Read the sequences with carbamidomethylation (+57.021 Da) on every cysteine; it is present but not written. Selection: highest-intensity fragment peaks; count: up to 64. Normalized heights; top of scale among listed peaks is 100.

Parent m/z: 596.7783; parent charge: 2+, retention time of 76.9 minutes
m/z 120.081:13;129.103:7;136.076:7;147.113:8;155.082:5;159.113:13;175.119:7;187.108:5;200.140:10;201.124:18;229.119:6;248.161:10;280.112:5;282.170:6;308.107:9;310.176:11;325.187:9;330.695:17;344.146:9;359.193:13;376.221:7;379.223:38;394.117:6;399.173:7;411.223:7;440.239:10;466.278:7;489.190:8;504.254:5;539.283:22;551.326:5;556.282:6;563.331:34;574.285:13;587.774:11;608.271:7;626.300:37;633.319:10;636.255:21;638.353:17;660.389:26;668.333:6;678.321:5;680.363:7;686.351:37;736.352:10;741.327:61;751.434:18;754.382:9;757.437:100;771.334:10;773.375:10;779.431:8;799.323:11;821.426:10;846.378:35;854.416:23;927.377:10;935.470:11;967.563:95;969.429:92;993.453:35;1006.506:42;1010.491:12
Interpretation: QAFCFYQTK
Probability correct: 0.99
Modified residues: only the fixed ones | Formula: C55H77N13O15S | Theoretical neutral mass: 1191.5383 Da | Precursor mass error: +3.2 ppm | Explained intensity: 22% | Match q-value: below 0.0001 | Protein: HEAT repeat-containing protein (BN1205_037700, A0A0F7V611) | Organism: Toxoplasma gondii | Residues whose order the peaks leave open: Q1-A2
Assigned peaks: [(120.08, "immonium F"), (129.10, "y1-H2O"), (136.08, "immonium Y"), (147.11, "y1"), (248.16, "y2"), (359.19, "y3-NH3"), (376.22, "y3"), (489.19, "b4-H2O"), (539.28, "y4"), (587.77, "precursor-H2O 2+"), (636.26, "b5-H2O"), (686.35, "y5"), (799.32, "b6-H2O"), (846.38, "y6"), (927.38, "b7-H2O"), (993.45, "y7")]

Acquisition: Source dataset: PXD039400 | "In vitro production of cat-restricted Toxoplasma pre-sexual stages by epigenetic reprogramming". Organisms in this study: Homo sapiens and Toxoplasma gondii RH. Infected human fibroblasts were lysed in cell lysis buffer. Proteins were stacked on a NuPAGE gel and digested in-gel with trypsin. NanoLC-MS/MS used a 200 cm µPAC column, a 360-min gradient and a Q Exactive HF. Experimental condition: strain: RH AP2XII-1 mAID / AP2XI-2 mAID; material: infected human foreskin fibroblast cells; genotype: AP2XII-1 and AP2XI-2 conditional double knockdown (auxin-inducible degron); treatment: indole-3-acetic acid (AP2 depletion); time: 48 h; medium: DMEM with 10% fetal bovine serum. Digestion: trypsin. The mass spectrometer used for acquisition was Q Exactive HF.